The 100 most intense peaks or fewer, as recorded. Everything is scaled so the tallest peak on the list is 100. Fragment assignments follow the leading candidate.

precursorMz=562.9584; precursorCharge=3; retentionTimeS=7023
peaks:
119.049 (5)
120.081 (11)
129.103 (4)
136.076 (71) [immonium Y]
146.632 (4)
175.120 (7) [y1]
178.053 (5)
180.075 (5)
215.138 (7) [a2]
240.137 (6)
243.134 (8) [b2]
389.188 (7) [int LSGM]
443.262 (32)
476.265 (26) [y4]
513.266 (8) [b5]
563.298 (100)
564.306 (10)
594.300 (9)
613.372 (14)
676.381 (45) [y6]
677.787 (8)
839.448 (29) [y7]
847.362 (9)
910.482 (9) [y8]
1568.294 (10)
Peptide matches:
1. LEAQAYTAYLSGMLR: 99%
Mods: none; Share of listed intensity explained: 48%; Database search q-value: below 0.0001; From protein: Signal recognition particle subunit SRP68 (Srp68, Q8BMA6); Taxon: Mus musculus; Stretches of unproven order: L1-E2, A3-A5, Y6-T7, L10-S11, G12-L14

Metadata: Sample organism: Mus musculus. Protease for the digest: trypsin. Recorded with HCD fragmentation (instrument: Q Exactive).